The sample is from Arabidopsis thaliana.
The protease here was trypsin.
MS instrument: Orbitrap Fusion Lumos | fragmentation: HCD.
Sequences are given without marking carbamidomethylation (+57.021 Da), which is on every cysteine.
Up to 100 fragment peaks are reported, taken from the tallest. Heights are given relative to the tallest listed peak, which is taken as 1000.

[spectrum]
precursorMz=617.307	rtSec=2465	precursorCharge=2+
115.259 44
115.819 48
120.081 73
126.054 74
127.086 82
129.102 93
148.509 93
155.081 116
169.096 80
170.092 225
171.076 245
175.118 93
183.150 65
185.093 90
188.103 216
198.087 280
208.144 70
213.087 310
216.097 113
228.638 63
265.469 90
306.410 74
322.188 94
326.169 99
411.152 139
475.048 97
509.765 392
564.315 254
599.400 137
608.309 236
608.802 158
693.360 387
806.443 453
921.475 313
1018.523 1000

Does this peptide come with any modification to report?
None to report.

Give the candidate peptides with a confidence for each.
QSPDLEEIFR
Confidence: very strong
Other contenders: none close

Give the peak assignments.
y1 at 175.118, y2 at 322.188, y4 at 564.315, y5 at 693.360, y6 at 806.443, y7 at 921.475, y8 at 1018.523, y8 2+ at 509.765, b2 at 216.097, b2-H2O at 198.087, b4-NH3 at 411.152, a2 at 188.103, p-H2O 2+ at 608.309, p-NH3 2+ at 608.802, int SP at 185.093, int PD at 213.087, imm(F) at 120.081

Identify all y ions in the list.
y1, y2, y4, y5, y6, y7 and y8.

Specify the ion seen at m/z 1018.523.
Identity of m/z 1018.523: y8 - the last 8 residues (PDLEEIFR), charge 1+.